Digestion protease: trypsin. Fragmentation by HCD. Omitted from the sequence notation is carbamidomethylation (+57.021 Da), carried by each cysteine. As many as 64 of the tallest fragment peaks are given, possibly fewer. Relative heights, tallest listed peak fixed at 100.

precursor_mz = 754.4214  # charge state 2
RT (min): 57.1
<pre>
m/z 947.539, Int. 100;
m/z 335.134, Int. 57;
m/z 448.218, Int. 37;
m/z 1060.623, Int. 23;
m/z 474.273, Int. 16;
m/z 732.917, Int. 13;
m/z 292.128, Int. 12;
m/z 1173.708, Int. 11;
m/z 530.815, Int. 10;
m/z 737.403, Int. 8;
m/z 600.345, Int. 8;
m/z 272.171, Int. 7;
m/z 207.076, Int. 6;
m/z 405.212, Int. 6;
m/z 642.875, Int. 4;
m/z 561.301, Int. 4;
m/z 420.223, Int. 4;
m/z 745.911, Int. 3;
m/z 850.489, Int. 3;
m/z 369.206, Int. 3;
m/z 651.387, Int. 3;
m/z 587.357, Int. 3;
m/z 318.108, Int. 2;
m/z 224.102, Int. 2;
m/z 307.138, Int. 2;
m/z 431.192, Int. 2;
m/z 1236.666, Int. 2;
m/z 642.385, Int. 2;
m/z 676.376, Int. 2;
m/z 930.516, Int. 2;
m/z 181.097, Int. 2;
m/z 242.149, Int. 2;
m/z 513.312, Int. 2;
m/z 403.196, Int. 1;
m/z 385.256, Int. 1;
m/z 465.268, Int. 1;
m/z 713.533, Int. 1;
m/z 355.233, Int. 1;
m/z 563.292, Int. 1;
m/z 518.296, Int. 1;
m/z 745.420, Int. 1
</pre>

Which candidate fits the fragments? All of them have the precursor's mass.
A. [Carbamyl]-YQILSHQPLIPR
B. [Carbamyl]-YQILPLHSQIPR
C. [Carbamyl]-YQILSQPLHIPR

[Carbamyl]-YQILPLHSQIPR, listed as B. Ion matches (b and y): 14 for A, 19 for B and 14 for C.

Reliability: firm
Identified fragments: 272.171 = y2 +PR; 385.256 = y3 +I; 513.312 = y4 +Q; 600.345 = y5 +S; 737.403 = y6 +H; 369.206 = y6^2; 850.489 = y7 +L; 947.539 = y8 +P; 474.273 = y8^2; 1060.623 = y9 +L; 530.815 = y9^2; 1173.708 = y10 +I; 587.357 = y10^2; 651.387 = y11^2 +Q; 207.076 = b1 +[Carbamyl]-Y; 335.134 = b2 +Q; 448.218 = b3 +I; 561.301 = b4 +L; 1236.666 = b10; 930.516 = y8-NH3; 465.268 = y8-H2O^2; 642.385 = y11-H2O^2; 642.875 = y11-NH3^2; 318.108 = b2-NH3; 431.192 = b3-NH3; 307.138 = a2; 420.223 = a3; 745.420 = precursor-H2O^2; 745.911 = precursor-NH3^2; 242.149 = QI internal; 355.233 = QIL internal; 563.292 = PLHSQ internal; 676.376 = PLHSQI internal